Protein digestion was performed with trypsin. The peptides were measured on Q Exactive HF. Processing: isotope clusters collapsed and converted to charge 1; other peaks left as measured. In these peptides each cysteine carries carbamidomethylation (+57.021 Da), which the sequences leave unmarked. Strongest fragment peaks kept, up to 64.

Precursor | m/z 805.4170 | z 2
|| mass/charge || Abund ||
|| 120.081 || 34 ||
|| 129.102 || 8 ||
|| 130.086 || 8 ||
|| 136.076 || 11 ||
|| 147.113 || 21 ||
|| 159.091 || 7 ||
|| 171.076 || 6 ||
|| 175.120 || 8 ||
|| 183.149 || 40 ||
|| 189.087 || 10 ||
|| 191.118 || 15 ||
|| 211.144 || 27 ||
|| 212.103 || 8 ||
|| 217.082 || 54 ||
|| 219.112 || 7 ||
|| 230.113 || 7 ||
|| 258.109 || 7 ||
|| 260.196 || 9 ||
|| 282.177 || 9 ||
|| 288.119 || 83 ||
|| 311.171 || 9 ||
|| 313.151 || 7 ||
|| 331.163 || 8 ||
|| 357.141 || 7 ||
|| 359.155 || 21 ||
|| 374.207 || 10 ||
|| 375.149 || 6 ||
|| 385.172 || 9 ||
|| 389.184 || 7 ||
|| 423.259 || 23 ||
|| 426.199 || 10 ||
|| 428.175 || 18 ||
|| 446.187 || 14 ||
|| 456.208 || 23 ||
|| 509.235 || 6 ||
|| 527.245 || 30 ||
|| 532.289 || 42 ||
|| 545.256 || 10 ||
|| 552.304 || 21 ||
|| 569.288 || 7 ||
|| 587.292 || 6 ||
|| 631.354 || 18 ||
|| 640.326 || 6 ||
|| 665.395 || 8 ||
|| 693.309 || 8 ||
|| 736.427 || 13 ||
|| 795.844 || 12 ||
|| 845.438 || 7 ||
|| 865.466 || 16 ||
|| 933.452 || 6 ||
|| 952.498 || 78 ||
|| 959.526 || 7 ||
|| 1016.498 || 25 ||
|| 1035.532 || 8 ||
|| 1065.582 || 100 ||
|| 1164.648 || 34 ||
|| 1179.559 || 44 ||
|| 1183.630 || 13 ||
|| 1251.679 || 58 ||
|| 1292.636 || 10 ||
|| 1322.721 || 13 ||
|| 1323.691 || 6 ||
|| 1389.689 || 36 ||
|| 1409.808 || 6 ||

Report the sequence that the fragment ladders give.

Precursor (2+) at m/z 805.4170: neutral mass 1608.819 Da.

y-ion series, C-terminus onward, starting at 19.018 (water plus a proton):
y1 147.113: +128.095 = K
y2 260.196: +113.083 = L/I
y3 423.259: +163.063 = Y
y4 552.304: +129.045 = E
y6 736.427: +184.123 = possibly A + L/I (order not shown)
y7 865.466: +129.039 = E
y8 952.498: +87.032 = S
y9 1065.582: +113.084 = L/I
y10 1164.648: +99.066 = V
y11 1251.679: +87.031 = S
y12 1322.721: +71.042 = A
Beyond the last y ion, up to the whole peptide (MH+): 287.11 = a gap, left open

Take a proton (1.007) as the start and read the b series from the N-terminus:
b2 217.082: +216.075 = possibly D + T, or E + S (order not shown)
b3 288.119: +71.037 = A
b4 359.155: +71.036 = A
b5 446.187: +87.032 = S
b6 545.256: +99.069 = V

What the steps support is [216.075 Da]AASVLSE[184.123 Da]EYLK; they leave the rest open. I and L are not distinguished.

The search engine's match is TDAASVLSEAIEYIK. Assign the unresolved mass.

The gap of 216.075 is TD, calculated 216.075.
The gap of 184.123 is AI, calculated 184.121.
Its calculated mass is 1608.825 Da, and the precursor gives 1608.819.

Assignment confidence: confident
Assigned peaks: y1 (147.113), y2 (260.196), y3 (423.259), y4 (552.304), y6 (736.427), y7 (865.466), y8 (952.498), y9 (1065.582), y10 (1164.648), y11 (1251.679), y12 (1322.721), b2 (217.082), b3 (288.119), b4 (359.155), b5 (446.187), b6 (545.256), y1-H2O (129.102), y1-NH3 (130.086), b5-H2O (428.175), b6-H2O (527.245), b7-H2O (640.326), a2 (189.087), a4 (331.163), internal AAS-H2O (212.103), internal AAS (230.113), internal DAA (258.109), Y immonium (136.076)